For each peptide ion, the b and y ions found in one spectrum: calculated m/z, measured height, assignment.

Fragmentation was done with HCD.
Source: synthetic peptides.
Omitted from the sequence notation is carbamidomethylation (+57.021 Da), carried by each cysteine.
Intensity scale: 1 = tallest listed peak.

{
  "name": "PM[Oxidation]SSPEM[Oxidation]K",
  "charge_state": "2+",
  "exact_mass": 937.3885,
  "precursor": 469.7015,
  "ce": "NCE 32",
  "peaks": [[147.113,0.529,"y1"],[245.095,1.000,"b2"],[294.148,0.662,"y2"],[332.127,0.102,"b3"],[419.159,0.575,"b4"],[421.175,0.028,"y7++"],[516.212,0.025,"b5"],[520.244,0.602,"y4"],[607.276,0.212,"y5"],[645.255,0.299,"b6"],[694.308,0.978,"y6"],[841.343,0.264,"y7"]]
}

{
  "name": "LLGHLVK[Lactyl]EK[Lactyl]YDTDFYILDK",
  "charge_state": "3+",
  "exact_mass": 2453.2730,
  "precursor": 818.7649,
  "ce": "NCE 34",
  "peaks": [[147.113,0.609,"y1"],[227.175,0.198,"b2"],[262.140,0.470,"y2"],[375.224,0.893,"y3"],[421.256,0.459,"b4"],[488.308,0.582,"y4"],[534.340,0.721,"b5"],[633.408,0.876,"b6"],[651.371,0.348,"y5"],[798.440,0.269,"y6"],[833.524,0.452,"b7"],[913.467,0.311,"y7"],[962.567,1.000,"b8"],[1014.514,0.480,"y8"],[1129.541,0.837,"y9"],[1162.683,0.524,"b9"],[1292.604,0.515,"y10"]]
}

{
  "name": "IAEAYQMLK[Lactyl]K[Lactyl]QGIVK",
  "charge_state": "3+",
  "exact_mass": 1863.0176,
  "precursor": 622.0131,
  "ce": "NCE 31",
  "peaks": [[147.113,1.000,"y1"],[185.128,0.691,"b2"],[246.181,0.406,"y2"],[272.676,0.010,"y5++"],[314.171,0.356,"b3"],[359.265,0.068,"y3"],[372.734,0.020,"y6++"],[385.208,0.294,"b4"],[416.287,0.474,"y4"],[472.792,0.215,"y7++"],[529.334,0.086,"y8++"],[544.345,0.233,"y5"],[548.271,0.352,"b5"],[658.884,0.033,"y10++"],[676.330,0.323,"b6"],[740.416,0.043,"y11++"],[744.461,0.894,"y6"],[753.387,0.021,"b12++"],[807.371,0.223,"b7"],[809.929,0.008,"b13++"],[920.455,0.097,"b8"],[944.578,0.738,"y7"],[1057.662,0.394,"y8"],[1120.571,0.077,"b9"],[1188.702,0.154,"y9"],[1316.761,0.006,"y10"]]
}

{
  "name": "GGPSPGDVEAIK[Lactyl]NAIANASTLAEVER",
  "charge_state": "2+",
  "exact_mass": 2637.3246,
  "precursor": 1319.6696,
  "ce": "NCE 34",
  "peaks": [[175.119,1.000,"y1"],[299.135,0.410,"b4"],[403.230,0.390,"y3"],[603.310,0.366,"y5"],[667.305,0.251,"b8"],[716.394,0.233,"y6"],[904.473,0.510,"y8"],[975.511,0.263,"y9"],[1089.553,0.675,"y10"],[1160.591,0.905,"y11"],[1273.675,0.398,"y12"],[1344.712,0.408,"y13"],[1458.755,0.878,"y14"],[1658.871,0.568,"y15"],[1771.955,0.393,"y16"]]
}

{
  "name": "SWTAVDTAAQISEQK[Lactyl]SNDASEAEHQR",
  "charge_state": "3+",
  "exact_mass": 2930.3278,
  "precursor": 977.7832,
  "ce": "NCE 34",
  "peaks": [[175.119,0.443,"y1"],[274.119,1.000,"b2"],[303.178,0.306,"y2"],[375.166,0.281,"b3"],[440.236,0.491,"y3"],[446.203,0.168,"b4"],[569.279,0.176,"y4"],[640.316,0.433,"y5"],[769.359,0.245,"y6"],[856.391,0.349,"y7"],[894.393,0.132,"y15++"],[927.428,0.543,"y8"],[950.935,0.192,"y16++"],[1014.964,0.118,"y17++"],[1042.455,0.246,"y9"],[1050.483,0.206,"y18++"],[1086.002,0.061,"y19++"],[1136.525,0.136,"y20++"],[1156.498,0.260,"y10"],[1194.039,0.133,"y21++"],[1243.530,0.837,"y11"],[1279.092,0.128,"y23++"],[1329.615,0.105,"y24++"],[1443.646,0.415,"y12"],[1571.704,0.197,"y13"],[1700.747,0.111,"y14"],[1787.779,0.405,"y15"],[1900.863,0.138,"y16"]]
}

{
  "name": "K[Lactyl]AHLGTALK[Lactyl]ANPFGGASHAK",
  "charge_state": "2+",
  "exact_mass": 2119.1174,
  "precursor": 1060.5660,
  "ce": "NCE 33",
  "peaks": [[409.219,1.000,"b3"],[442.241,0.223,"y4"],[522.303,0.415,"b4"],[579.325,0.207,"b5"],[627.321,0.246,"y7"],[680.373,0.170,"b6"],[864.494,0.173,"b8"],[871.442,0.619,"y9"],[924.989,0.477,"y18++"],[951.995,0.161,"b18++"],[985.485,0.198,"y10"],[1056.522,0.235,"y11"],[1064.610,0.238,"b9"],[1249.690,0.361,"b11"],[1256.638,0.272,"y12"],[1369.722,0.212,"y13"],[1440.759,0.173,"y14"],[1541.807,0.258,"y15"],[1598.828,0.531,"y16"],[1711.913,0.214,"y17"]]
}

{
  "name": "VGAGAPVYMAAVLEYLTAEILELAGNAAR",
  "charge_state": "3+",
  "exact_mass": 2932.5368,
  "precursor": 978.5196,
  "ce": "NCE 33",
  "peaks": [[157.097,0.047,"b2"],[175.119,0.369,"y1"],[228.134,0.099,"b3"],[246.156,0.134,"y2"],[285.156,0.091,"b4"],[317.193,0.084,"y3"],[356.193,0.320,"b5"],[431.236,0.181,"y4"],[488.258,0.895,"y5"],[552.314,0.137,"b7"],[559.295,0.884,"y6"],[672.379,0.420,"y7"],[715.377,0.095,"b8"],[801.421,0.770,"y8"],[846.418,0.089,"b9"],[914.505,1.000,"y9"],[917.455,0.099,"b10"],[988.492,0.269,"b11"],[1027.589,0.414,"y10"],[1087.560,0.470,"b12"],[1156.632,0.373,"y11"],[1200.645,0.177,"b13"],[1227.669,0.321,"y12"],[1328.717,0.404,"y13"],[1329.687,0.594,"b14"],[1441.801,0.108,"y14"],[1604.864,0.079,"y15"]]
}